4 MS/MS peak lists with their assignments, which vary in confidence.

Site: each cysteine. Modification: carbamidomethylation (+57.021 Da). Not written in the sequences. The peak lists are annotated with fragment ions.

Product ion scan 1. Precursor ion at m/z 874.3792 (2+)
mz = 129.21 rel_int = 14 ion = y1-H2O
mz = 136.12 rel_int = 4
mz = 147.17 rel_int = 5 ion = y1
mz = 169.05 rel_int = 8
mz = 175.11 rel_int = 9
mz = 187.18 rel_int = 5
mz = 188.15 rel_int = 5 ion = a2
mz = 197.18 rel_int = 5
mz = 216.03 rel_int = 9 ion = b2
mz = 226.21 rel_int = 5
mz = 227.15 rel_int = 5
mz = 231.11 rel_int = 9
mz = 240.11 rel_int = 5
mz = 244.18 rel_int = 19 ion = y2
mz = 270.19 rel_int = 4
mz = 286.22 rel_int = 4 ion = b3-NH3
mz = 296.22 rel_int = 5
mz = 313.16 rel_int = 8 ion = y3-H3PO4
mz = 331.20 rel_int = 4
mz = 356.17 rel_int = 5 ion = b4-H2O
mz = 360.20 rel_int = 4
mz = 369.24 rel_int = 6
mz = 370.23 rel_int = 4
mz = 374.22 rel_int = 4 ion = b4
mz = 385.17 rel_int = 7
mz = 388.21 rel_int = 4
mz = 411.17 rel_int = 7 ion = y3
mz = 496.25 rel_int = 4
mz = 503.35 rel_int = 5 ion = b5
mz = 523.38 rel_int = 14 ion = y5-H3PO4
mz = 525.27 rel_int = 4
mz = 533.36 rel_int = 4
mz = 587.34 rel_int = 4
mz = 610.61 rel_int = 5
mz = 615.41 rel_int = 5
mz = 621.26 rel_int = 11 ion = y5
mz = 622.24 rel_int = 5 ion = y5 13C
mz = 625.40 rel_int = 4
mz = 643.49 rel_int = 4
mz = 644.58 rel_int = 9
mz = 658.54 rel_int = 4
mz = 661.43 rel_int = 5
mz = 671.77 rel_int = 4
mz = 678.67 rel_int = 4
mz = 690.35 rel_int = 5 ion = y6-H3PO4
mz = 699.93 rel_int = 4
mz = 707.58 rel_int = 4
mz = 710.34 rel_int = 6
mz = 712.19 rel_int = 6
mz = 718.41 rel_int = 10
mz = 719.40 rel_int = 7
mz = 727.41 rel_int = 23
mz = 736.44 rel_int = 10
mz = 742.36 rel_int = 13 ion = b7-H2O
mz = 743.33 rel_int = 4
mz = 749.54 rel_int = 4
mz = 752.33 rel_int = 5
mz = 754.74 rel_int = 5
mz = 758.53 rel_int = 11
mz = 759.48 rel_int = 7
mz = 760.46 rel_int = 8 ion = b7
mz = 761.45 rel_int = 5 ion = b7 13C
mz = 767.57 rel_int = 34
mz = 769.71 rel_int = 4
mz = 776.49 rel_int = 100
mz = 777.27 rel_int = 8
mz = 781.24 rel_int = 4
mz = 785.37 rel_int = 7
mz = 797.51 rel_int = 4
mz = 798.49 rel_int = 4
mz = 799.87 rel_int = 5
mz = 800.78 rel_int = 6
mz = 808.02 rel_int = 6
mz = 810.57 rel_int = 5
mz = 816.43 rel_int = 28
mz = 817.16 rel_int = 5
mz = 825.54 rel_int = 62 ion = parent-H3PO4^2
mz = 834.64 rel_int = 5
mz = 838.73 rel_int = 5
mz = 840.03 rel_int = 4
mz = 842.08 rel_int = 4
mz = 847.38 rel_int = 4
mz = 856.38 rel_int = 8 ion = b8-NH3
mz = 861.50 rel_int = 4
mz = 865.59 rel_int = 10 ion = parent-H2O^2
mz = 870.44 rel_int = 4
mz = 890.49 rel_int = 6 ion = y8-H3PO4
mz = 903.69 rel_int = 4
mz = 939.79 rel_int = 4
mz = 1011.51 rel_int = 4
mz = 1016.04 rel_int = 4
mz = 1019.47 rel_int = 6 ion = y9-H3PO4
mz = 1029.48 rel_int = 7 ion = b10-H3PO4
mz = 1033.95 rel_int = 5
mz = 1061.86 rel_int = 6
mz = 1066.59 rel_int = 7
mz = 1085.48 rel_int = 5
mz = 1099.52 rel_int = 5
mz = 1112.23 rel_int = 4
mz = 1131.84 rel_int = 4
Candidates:
#1 NTSAEKELSS[Phospho]PIS[Phospho]PK (confidence 0.70)
#2 NTSAEKELS[Phospho]SPIS[Phospho]PK (confidence 0.30)

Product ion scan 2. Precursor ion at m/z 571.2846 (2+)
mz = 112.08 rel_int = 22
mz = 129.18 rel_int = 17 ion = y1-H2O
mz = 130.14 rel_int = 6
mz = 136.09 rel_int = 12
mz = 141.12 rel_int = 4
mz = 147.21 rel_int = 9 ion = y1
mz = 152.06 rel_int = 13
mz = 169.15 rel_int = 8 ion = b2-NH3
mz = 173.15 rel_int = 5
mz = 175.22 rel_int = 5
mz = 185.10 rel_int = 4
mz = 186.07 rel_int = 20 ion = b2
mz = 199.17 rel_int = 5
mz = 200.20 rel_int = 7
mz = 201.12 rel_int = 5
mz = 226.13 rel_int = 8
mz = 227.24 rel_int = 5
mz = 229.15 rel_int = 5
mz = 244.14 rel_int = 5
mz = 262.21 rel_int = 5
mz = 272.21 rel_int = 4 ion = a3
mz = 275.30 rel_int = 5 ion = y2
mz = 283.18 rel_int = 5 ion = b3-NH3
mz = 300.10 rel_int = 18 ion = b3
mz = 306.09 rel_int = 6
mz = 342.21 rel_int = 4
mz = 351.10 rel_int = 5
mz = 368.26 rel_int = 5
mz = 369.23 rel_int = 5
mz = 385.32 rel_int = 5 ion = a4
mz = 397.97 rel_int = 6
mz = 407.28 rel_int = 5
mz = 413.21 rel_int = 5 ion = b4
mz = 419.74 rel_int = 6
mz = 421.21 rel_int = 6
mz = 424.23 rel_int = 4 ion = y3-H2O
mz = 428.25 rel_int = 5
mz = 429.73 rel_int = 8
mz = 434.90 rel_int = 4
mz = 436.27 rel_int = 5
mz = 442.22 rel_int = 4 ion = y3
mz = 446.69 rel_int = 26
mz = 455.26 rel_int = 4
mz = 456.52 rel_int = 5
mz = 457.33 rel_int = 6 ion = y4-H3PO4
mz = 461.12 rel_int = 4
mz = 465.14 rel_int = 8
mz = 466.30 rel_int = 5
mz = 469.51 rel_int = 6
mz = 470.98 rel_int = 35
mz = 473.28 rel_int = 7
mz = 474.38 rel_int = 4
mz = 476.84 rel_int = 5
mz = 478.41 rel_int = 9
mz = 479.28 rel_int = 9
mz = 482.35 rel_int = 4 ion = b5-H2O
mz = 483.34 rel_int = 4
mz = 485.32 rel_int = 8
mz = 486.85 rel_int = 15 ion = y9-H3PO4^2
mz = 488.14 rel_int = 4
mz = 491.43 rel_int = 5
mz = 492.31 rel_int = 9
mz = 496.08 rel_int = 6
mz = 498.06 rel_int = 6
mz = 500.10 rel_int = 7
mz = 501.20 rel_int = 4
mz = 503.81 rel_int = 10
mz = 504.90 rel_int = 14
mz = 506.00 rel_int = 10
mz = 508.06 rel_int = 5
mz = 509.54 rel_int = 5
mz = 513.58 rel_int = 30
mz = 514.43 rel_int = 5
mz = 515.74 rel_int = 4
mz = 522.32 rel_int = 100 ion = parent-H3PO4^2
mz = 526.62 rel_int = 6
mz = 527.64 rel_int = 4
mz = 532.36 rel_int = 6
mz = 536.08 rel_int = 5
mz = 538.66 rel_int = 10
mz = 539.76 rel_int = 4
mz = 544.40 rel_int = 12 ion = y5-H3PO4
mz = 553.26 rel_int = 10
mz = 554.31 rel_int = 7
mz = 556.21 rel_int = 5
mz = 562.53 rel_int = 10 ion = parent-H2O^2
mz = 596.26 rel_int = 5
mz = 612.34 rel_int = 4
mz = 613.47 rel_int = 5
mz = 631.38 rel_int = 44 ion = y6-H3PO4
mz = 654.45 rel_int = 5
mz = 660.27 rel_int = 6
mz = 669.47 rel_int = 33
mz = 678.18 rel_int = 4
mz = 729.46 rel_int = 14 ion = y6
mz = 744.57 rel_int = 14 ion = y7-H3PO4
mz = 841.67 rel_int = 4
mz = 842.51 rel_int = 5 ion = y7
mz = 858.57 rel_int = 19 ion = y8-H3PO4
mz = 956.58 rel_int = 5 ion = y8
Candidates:
#1 ANNLSSLS[Phospho]KK (confidence 0.98)

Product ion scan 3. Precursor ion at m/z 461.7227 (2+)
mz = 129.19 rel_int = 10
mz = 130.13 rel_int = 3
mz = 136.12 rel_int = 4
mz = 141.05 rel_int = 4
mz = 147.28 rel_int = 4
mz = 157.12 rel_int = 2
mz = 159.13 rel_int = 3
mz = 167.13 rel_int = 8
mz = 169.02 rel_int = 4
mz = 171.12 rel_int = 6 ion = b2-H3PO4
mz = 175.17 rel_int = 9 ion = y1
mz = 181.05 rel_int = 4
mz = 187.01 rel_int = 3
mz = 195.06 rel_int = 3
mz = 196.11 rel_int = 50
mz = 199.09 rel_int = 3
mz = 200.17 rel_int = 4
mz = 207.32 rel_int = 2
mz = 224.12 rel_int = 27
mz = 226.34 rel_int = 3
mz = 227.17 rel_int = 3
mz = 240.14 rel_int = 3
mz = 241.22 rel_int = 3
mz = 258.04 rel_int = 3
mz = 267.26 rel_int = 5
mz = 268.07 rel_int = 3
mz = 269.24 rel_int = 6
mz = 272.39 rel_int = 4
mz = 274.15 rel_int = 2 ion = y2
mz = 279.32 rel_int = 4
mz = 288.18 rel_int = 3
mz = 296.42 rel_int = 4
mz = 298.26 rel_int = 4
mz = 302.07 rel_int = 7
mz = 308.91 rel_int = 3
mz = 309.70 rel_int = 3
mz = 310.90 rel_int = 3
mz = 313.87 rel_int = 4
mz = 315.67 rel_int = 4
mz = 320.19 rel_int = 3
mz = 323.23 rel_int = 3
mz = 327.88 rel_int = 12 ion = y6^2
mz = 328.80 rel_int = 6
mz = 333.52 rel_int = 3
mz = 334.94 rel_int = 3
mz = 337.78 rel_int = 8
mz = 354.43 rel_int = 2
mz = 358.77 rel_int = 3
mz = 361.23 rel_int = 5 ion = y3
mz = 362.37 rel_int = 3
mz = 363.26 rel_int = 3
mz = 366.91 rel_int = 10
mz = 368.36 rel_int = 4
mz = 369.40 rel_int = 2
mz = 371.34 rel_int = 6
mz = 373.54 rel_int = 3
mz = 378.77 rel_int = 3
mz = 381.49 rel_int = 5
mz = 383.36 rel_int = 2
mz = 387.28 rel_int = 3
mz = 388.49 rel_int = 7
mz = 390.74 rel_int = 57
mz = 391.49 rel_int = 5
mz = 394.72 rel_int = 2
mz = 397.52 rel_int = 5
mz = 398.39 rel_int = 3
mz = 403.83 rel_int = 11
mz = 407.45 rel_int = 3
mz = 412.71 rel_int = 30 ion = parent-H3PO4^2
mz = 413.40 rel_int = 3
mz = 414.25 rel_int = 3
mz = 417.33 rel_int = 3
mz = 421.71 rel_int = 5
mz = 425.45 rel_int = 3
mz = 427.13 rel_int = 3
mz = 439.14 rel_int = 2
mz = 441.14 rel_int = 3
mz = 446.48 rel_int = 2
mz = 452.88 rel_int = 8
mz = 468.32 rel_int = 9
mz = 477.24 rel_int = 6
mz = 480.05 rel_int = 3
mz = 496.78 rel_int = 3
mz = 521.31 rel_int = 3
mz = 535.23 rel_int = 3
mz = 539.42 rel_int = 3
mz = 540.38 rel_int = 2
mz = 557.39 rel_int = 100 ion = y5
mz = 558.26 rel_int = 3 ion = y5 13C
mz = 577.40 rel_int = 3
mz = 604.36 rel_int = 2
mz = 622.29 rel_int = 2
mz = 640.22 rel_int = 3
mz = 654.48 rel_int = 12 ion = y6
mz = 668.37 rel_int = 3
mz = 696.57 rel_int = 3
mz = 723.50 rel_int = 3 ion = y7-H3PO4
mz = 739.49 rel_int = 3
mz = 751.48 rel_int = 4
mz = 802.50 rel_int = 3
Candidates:
#1 TS[Phospho]PPVSVR (confidence 0.80)
#2 T[Phospho]SPPVSVR (confidence 0.20)

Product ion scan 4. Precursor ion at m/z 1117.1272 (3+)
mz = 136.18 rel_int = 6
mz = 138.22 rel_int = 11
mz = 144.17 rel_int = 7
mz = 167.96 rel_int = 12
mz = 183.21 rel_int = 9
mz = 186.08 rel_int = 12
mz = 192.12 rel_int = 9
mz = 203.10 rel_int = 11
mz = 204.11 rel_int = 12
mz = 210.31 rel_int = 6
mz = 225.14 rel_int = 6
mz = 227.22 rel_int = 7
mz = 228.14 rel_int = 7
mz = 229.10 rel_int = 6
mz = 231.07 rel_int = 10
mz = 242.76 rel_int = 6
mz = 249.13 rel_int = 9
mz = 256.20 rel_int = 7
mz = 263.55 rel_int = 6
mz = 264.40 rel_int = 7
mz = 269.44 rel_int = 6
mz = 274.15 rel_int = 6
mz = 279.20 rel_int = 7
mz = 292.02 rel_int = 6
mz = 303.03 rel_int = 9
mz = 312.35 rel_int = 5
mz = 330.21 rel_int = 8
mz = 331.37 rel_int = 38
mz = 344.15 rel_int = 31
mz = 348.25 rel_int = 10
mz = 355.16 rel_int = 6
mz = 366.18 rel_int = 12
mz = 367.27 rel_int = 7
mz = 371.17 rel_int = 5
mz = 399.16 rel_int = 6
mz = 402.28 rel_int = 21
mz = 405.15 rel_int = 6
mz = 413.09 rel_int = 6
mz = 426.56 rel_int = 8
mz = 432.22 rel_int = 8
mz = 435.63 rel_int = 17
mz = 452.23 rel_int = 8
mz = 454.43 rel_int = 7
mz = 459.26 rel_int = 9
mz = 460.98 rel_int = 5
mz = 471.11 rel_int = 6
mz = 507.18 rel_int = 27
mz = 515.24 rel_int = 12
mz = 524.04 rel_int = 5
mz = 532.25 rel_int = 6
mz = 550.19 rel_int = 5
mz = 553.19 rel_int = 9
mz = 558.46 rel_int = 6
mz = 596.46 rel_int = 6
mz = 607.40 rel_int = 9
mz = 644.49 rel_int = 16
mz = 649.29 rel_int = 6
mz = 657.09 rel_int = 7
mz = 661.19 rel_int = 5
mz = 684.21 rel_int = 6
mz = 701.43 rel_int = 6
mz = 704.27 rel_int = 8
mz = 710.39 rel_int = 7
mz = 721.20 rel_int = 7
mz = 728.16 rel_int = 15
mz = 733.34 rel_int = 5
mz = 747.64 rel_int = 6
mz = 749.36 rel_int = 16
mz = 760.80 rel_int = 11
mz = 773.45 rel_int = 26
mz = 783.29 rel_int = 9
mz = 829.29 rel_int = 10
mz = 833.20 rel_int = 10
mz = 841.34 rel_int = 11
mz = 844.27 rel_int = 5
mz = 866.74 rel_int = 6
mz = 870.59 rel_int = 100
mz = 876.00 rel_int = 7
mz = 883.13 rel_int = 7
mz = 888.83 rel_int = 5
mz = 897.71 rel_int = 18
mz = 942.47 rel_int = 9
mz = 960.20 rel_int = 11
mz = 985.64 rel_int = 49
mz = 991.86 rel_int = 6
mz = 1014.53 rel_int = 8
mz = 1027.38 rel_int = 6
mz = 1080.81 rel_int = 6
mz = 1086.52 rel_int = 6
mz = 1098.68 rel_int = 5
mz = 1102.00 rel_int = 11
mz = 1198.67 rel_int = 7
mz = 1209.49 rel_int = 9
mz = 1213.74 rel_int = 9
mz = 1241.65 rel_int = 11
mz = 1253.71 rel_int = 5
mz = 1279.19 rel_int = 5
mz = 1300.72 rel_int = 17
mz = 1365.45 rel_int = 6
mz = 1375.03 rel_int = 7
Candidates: no confident match

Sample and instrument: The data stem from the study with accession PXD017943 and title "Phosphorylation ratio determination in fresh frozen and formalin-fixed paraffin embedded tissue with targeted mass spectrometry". Sample species: Homo sapiens. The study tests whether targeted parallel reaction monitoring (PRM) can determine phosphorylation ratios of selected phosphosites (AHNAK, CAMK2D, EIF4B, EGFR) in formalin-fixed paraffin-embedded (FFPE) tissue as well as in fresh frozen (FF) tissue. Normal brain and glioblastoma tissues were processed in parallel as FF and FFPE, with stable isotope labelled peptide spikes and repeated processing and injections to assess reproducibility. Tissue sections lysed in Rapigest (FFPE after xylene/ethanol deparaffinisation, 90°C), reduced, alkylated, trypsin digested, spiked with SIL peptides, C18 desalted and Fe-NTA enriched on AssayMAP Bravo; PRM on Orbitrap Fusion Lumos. Spectra from Orbitrap Fusion Lumos. Fragment masses are of low resolution, good to about 0.5 m/z.